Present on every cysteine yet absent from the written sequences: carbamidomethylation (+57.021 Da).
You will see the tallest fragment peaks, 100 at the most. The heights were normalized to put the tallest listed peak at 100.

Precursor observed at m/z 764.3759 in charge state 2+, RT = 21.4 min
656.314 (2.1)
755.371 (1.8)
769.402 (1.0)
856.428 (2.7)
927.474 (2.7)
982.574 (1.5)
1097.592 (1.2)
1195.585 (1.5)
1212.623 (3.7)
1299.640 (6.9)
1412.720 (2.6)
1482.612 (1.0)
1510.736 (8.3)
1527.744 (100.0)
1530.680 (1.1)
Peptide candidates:
#1 DLSN[Deamidated]GIASLHADTGR [0.90]
Elemental formula: C62H102N20O25 | Calculated mass: 1526.7325 Da | Backbone bonds with an ion: 7 of 14
Peaks accounted for: y6 656.314, parent-H2O++ 755.371, y7 769.402, y8 856.428, y9 927.474, y11 1097.592, y12-NH3 1195.585, y13 1299.640, y14 1412.720, parent 1527.744

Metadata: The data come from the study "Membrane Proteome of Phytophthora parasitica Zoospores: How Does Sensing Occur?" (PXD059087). Organism(s): Phytophthora nicotianae. Sample conditions: material: zoospore flagella membrane fraction; time: zoospore stage; medium: V8 liquid medium, then 2% water agar for 7 days, zoospores released in water; extract: membrane-enriched (Mem-PER), SDS-PAGE gel band in-gel tryptic digest. Protein digestion was performed with trypsin. What were the spectra measured on? timsTOF Pro.